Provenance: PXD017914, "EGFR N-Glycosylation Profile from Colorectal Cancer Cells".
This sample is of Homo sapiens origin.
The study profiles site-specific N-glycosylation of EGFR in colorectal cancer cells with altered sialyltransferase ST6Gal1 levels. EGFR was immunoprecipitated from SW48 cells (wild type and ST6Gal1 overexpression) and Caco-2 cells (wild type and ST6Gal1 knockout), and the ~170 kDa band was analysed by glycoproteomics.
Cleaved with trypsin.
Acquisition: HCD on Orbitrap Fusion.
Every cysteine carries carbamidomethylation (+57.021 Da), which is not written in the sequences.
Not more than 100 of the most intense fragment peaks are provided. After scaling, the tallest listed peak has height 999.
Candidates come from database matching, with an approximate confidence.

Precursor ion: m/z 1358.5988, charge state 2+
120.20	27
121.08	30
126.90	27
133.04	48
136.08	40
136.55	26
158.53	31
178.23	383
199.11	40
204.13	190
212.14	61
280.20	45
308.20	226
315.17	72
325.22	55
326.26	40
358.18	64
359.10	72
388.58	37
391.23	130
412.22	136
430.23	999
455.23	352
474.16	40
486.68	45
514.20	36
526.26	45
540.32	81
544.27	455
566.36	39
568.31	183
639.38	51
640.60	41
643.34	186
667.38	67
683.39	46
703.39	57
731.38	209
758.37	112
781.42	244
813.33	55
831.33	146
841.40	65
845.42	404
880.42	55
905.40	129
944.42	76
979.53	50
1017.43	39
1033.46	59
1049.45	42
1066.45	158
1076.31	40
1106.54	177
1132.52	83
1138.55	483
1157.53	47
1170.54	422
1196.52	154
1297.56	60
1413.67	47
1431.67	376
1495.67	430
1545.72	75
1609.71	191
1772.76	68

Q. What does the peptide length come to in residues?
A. 23 amino acid residues.

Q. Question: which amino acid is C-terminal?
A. Lysine [K].

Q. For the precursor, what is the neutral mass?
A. 2715.183 Da, where the mass equals 2 times (m/z − 1.00728).

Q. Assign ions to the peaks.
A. 204.13 y2 | 430.23 y4 | 544.27 y5 | 643.34 y6 | 758.37 y7 | 905.40 y8 | 1033.46 y9 | 1196.52 y10 | 1297.56 y11 | 1495.67 y13 | 1609.71 y14 | 1772.76 y15 | 1170.54 y20^2+ | 474.16 b4 | 831.33 b7 | 944.42 b8 | 315.17 y3-18 | 412.22 y4-18 | 526.26 y5-18 | 841.40 y8-64 | 1132.52 y10-64 | 1431.67 y13-64 | 1545.72 y14-64 | 1138.55 y20-64^2+ | 359.10 b3-18 | 813.33 b7-18 | 880.42 b8-64 | 1157.53 b10-64 | 199.11 int PT | 308.20 int PPL | 358.18 int PLM[Oxidation] | 455.23 int PPLM[Oxidation] | 568.31 int PPLM[Oxidation]L | 731.38 int PPLM[Oxidation]LY | 133.04 C(cam) immonium | 136.08 Y immonium

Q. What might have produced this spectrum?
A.
1) DTCPPLM[Oxidation]LYNPTTYQM[Oxidation]DVNPEGK (0.99)

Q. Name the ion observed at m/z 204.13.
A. m/z 204.13 = y2; the last 2 residues (GK), charge 1+.

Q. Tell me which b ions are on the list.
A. b4, b7 and b8.

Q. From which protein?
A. Epidermal growth factor receptor (EGFR, P00533), residues 262 to 284.